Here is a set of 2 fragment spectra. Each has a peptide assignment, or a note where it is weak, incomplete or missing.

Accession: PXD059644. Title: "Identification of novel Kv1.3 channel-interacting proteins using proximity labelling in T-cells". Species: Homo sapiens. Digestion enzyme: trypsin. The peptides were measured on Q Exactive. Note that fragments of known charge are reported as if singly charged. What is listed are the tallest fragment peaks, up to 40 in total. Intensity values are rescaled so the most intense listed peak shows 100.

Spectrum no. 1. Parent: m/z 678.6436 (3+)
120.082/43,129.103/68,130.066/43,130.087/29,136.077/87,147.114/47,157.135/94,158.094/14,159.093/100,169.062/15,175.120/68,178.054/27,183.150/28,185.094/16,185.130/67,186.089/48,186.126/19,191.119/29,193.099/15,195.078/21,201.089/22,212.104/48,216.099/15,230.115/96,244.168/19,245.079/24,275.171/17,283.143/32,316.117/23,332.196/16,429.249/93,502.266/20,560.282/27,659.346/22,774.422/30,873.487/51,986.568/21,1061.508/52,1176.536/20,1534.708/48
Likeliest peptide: LAEDAPNFDGPAAEGQPGQK plus a sodium ion in place of a proton (+21.982 Da), site not determined
Certainty: possible, 40%
Fragment assignments: y1 +K 147.114; y2 +Q 275.171; y3 +G 332.196; y4 +P 429.249; y12 1176.536; y15 +PNF 1534.708; b2 +LA 185.130; y1-H2O 129.103; y1-NH3 130.087; a2 157.135; internal APN 283.143; internal AED 316.117; immonium F 120.082

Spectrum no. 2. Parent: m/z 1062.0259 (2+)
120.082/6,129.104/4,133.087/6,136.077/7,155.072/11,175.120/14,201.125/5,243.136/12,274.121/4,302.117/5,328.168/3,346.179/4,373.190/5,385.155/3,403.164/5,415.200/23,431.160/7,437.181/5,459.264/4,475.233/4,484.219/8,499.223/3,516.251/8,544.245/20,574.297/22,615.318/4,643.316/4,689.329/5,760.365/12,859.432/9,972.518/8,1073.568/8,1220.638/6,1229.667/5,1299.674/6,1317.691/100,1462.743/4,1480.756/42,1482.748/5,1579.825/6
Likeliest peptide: N(-nh3)GFLEVYPFTLVADVNADR
Certainty: likely, 70%
Fragment assignments: y1 +R 175.120; y4 +NAD 475.233; y5 +V 574.297; y6 +D 689.329; y7 +A 760.365; y8 +V 859.432; y9 +L 972.518; y10 +T 1073.568; y11 +F 1220.638; y12 +P 1317.691; y13 +Y 1480.756; y14 +V 1579.825; b3 +N(-nh3)GF 302.117; b4 +L 415.200; b5 +E 544.245; b6 +V 643.316; y12-H2O 1299.674; y13-H2O 1462.743; a3 274.121; a5 516.251; a6 615.318; internal LE 243.136; internal PFT-H2O 328.168; internal PFT 346.179; internal PFTL 459.264; immonium F 120.082; immonium Y 136.077